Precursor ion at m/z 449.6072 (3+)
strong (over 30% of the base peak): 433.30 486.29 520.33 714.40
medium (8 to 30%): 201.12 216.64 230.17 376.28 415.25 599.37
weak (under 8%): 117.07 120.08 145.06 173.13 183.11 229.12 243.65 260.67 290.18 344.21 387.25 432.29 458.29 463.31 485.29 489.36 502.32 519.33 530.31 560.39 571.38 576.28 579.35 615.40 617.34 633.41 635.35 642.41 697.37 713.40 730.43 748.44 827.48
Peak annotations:
376.28 → y1
433.30 → y2
520.33 → y3
260.67 → y3++
633.41 → y4
748.44 → y5
344.21 → b1
415.25 → b2
486.29 → b3
599.37 → b4
714.40 → b5
827.48 → b6
502.32 → y3-H2O
615.40 → y4-H2O
730.43 → y5-H2O
697.37 → b5-NH3
387.25 → a2
458.29 → a3
571.38 → a4
117.07 → SG-CO internal
145.06 → SG internal
173.13 → LS-CO internal
183.11 → LS-H2O internal
201.12 → LS internal
229.12 → LD internal
230.17 → whole tag
Suggested sequence: (tmt)-NAALDLSGK(tmt)
Confidence: 0.99
Calculated monoisotopic mass: 1345.7971 Da | Matched intensity: 90% | Specificity: one end was not made by the enzyme | Residues whose order the peaks leave open: none

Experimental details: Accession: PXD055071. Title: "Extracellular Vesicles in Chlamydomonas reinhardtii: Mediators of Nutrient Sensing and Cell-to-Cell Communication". Sample species: Chlamydomonas reinhardtii. The digestion used trypsin. Instrument: Orbitrap Fusion, HCD.